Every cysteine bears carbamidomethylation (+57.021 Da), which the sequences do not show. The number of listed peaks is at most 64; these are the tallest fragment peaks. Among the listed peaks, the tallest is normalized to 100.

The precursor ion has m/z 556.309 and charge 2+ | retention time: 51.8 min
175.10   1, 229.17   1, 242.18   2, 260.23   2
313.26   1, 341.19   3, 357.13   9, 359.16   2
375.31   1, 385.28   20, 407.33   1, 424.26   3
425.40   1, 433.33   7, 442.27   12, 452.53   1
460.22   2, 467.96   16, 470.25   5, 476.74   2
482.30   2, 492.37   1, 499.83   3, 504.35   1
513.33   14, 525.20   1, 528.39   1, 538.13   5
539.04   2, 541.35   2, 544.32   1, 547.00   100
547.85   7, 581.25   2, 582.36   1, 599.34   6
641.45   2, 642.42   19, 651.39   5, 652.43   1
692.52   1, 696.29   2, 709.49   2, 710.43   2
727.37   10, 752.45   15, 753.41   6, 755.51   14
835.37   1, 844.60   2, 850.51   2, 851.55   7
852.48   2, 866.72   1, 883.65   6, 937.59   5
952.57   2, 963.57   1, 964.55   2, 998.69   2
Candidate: IDQLEQPIR
Confidence: 99%
Modified residues: none
Monoisotopic mass: 1110.6033 Da
Cleavages seen: 7 of 8
From protein: Succinate dehydrogenase iron-sulfur subunit (sdhB, P08066)
Residues: 88-96
Organism: Bacillus subtilis
Specificity: one end was not made by the enzyme
Residues the ladder does not order: P7-I8
Peaks accounted for:
175.10   1 <?>, 229.17   1 <?>, 242.18   2 <?>, 260.23   2 <?>
313.26   1 <?>, 341.19   3 <?>, 357.13   9 <b_3>, 359.16   2 <?>
375.31   1 <?>, 385.28   20 <y_3>, 407.33   1 <?>, 424.26   3 <?>
425.40   1 <?>, 433.33   7 <y_7-H2O++>, 442.27   12 <y_7++ or a_4>, 452.53   1 <?>
460.22   2 <?>, 467.96   16 <?>, 470.25   5 <b_4>, 476.74   2 <?>
482.30   2 <?>, 492.37   1 <?>, 499.83   3 <y_8++>, 504.35   1 <?>
513.33   14 <y_4>, 525.20   1 <?>, 528.39   1 <?>, 538.13   5 <?>
539.04   2 <?>, 541.35   2 <?>, 544.32   1 <?>, 547.00   100 <prec-H2O++>
547.85   7 <?>, 581.25   2 <b_5-H2O>, 582.36   1 <?>, 599.34   6 <b_5>
641.45   2 <?>, 642.42   19 <y_5>, 651.39   5 <?>, 652.43   1 <?>
692.52   1 <?>, 696.29   2 <?>, 709.49   2 <?>, 710.43   2 <?>
727.37   10 <b_6>, 752.45   15 <?>, 753.41   6 <?>, 755.51   14 <y_6>
835.37   1 <?>, 844.60   2 <?>, 850.51   2 <?>, 851.55   7 <?>
852.48   2 <?>, 866.72   1 <?>, 883.65   6 <y_7>, 937.59   5 <b_8>
952.57   2 <?>, 963.57   1 <?>, 964.55   2 <?>, 998.69   2 <y_8>

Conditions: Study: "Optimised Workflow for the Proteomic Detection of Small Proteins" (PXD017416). This one is from Bacillus subtilis subsp. subtilis str. 168. The proteins underwent trypsin digestion. Dissociation method: CID. Fragment tolerance: 0.5 m/z.